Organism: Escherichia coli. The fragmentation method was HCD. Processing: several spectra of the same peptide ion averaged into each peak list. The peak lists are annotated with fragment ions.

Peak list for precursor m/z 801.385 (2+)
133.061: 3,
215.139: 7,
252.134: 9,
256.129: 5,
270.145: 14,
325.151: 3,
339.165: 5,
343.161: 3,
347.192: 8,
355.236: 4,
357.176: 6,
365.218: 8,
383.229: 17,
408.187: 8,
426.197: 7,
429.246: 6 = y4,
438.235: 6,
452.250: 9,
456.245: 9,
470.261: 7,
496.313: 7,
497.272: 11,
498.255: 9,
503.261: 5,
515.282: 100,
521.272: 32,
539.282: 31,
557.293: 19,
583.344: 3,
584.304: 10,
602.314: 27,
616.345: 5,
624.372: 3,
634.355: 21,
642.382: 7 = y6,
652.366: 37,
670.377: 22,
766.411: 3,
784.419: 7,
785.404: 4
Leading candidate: FAAATTM[Oxidation]SYNVPNAK - tentative, 60%; else another sequence or form - tentative, 40%